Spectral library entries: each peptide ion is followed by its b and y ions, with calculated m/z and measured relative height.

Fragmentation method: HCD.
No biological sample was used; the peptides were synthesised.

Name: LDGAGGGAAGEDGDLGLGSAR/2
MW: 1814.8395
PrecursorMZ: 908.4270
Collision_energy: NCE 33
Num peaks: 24
175.1190 21 y1
229.1183 18 b2
246.1561 10 y2
286.1397 40 b3
333.1881 9 y3
357.1768 11 b4
390.2096 31 y4
414.1983 5 b5
471.2198 6 b6
503.2936 8 y5
528.2413 6 b7
560.3151 33 y6
599.2784 8 b8
673.3992 60 y7
788.4261 8 y8
845.4476 62 y9
960.4745 39 y10
1089.5171 17 y11
1146.5386 100 y12
1217.5757 73 y13
1288.6128 23 y14
1345.6343 25 y15
1402.6558 27 y16
1459.6771 33 y17

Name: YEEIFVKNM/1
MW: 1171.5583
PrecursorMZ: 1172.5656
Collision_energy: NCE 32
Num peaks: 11
264.1013 8 y2
293.1132 55 b2
392.1962 34 y3
422.1558 100 b3
491.2646 12 y4
535.2399 36 b4
638.3331 7 y5
682.3083 14 b5
751.4171 2 y6
781.3767 6 b6
1023.5146 8 b8

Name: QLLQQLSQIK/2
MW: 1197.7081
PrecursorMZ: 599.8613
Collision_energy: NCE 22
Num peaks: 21
147.1128 48 y1
242.1499 81 b2
260.1969 32 y2
355.2340 44 b3
358.7187 1 y6++
388.2554 21 y3
422.7480 37 y7++
475.2875 100 y4
479.2900 43 y8++
483.2926 17 b4
535.8320 6 y9++
588.3715 65 y5
611.3511 7 b5
716.4301 75 y6
724.4352 9 b6
811.4672 4 b7
844.4887 56 y7
939.5258 5 b8
957.5728 66 y8
1052.6099 8 b9
1070.6569 4 y9

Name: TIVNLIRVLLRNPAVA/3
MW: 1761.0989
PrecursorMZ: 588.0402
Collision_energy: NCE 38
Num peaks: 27
189.1234 6 y2
215.1390 23 b2
260.1605 1 y3
314.2074 1 b3
357.2133 2 y4
405.7634 1 b7++
428.2504 1 b4
471.2562 1 y5
541.3344 1 b5
554.8511 2 y10++
611.3931 5 y11++
627.3573 1 y6
646.4323 3 b11++
667.9352 5 y12++
703.4537 8 b12++
724.9567 28 y13++
740.4413 4 y7
751.9801 3 b13++
774.4908 100 y14++
787.4987 10 b14++
810.5196 1 b7
831.0329 4 y15++
837.0329 1 b15++
853.5254 2 y8
909.5880 1 b8
952.5938 2 y9
1022.6721 1 b9

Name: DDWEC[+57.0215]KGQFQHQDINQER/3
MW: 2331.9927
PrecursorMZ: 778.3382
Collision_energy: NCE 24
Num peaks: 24
175.1190 14 y1
231.0612 9 b2
304.1616 7 y2
417.1405 14 b3
520.2494 49 y8++
546.1830 16 b4
584.2787 8 y9++
657.8129 20 y10++
659.3471 9 y5
706.2137 7 b5
716.2910 33 b11++
750.3529 78 y12++
774.3741 39 y6
780.3203 23 b12++
814.4004 38 y13++
837.8337 22 b13++
894.4157 100 y14++
902.4326 39 y7
958.9370 65 y15++
1019.3887 14 b8
1039.4916 27 y8
1051.9767 10 y16++
1079.9478 11 b17++
1294.5157 13 b10

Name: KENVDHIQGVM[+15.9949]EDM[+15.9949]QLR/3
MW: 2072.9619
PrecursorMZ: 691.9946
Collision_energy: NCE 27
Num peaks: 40
175.1190 31 y1
258.1448 5 b2
282.1521 4 y4++
288.2030 10 y2
362.1747 47 b6++
372.1878 5 b3
416.2616 11 y3
418.7167 25 b7++
471.2562 10 b4
477.7046 36 y7++
482.7460 100 b8++
511.2567 85 b9++
527.2388 8 y8++
555.7495 8 y9++
560.7909 88 b10++
563.2970 28 y4
586.2831 32 b5
619.7788 38 y10++
634.3086 40 b11++
676.3209 24 y11++
678.3239 44 y5
698.8299 14 b12++
723.3420 90 b6
744.8503 17 y12++
756.3434 21 b13++
802.3638 21 y13++
807.3665 60 y6
829.8611 5 b14++
836.4261 67 b7
851.8980 8 y14++
908.9194 39 y15++
950.4324 5 b16++
954.4019 72 y7
964.4847 25 b8
973.4407 60 y16++
1021.5061 12 b9
1053.4703 12 y8
1110.4918 52 y9
1120.5746 12 b10
1238.5504 18 y10

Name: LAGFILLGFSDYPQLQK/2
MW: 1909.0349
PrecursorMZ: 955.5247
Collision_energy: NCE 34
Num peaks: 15
147.1128 27 y1
185.1284 30 b2
242.1499 46 b3
275.1714 10 y2
388.2554 22 y3
389.2183 51 b4
502.3024 42 b5
613.3668 100 y5
615.3865 14 b6
776.4301 35 y6
978.4891 16 y8
1125.5575 15 y9
1182.5790 45 y10
1295.6631 28 y11
1408.7471 17 y12

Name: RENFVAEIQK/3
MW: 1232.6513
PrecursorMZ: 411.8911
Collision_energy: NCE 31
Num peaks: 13
147.1128 13 y1
259.1526 3 y4++
275.1714 16 y2
286.1510 5 b2
388.2554 17 y3
400.1939 75 b3
517.2980 11 y4
547.2623 100 b4
588.3351 62 y5
646.3307 9 b5
687.4036 6 y6
717.3679 2 b6
846.4105 1 b7

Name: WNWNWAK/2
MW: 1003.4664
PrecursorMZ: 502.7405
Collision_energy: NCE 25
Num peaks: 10
147.1128 27 y1
218.1499 29 y2
301.1295 39 b2
404.2292 16 y3
487.2088 6 b3
518.2722 34 y4
601.2518 4 b4
704.3515 100 y5
787.3311 2 b5
818.3944 77 y6

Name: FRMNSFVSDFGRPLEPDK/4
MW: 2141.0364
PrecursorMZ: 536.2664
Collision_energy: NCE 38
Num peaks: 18
147.1128 96 y1
262.1397 31 y2
304.1768 13 b2
318.6497 12 b5++
359.1925 90 y3
456.2509 14 y8++
529.7851 47 y9++
549.2602 36 b4
587.2986 21 y10++
601.3192 20 y5
630.8146 86 y11++
636.2922 100 b5
680.3488 34 y12++
698.3719 27 y6
783.3607 79 b6
854.4205 22 y15++
911.4945 16 y8
1173.5898 11 y10

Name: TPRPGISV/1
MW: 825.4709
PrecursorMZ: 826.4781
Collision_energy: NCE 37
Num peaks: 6
199.1077 10 b2
205.1183 11 y2
355.2088 76 b3
472.2766 100 y5
628.3777 14 y6
725.4304 28 y7

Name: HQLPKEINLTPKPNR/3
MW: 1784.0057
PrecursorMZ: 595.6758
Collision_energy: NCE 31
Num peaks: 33
175.1190 9 y1
266.1248 39 b2
306.1848 15 y5++
356.7086 7 y6++
367.2032 4 b6++
379.2088 23 b3
386.2146 20 y3
423.7452 5 b7++
470.2722 4 y8++
476.2616 4 b4
480.7667 4 b8++
514.3096 2 y4
526.8142 4 y9++
537.3087 4 b9++
587.8326 9 b10++
591.3355 2 y10++
604.3566 2 b5
611.3624 100 y5
655.3830 5 y11++
703.9094 51 y12++
712.4100 26 y6
733.3992 3 b6
760.4514 36 y13++
824.4807 12 y14++
825.4941 16 y7
846.4832 3 b7
939.5370 13 y8
960.5261 2 b8
1052.6211 4 y9
1174.6578 2 b10
1181.6637 4 y10
1309.7587 2 y11
1406.8114 3 y12

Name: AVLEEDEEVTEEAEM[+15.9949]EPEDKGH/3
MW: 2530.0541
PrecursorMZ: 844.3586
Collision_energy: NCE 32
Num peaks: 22
156.0768 29 y1
171.1128 100 b2
213.0982 19 y2
284.1969 31 b3
341.1932 27 y3
413.2395 6 b4
456.2201 20 y4
682.3155 99 y6
708.7828 5 y12++
759.3066 18 y13++
808.8409 19 y14++
811.3581 18 y7
873.3622 6 y15++
937.8835 6 y16++
958.3935 18 y8
1059.9182 21 y18++
1087.4360 24 y9
1124.4396 8 y19++
1158.4731 28 y10
1287.5157 20 y11
1416.5583 5 y12
1517.6061 31 y13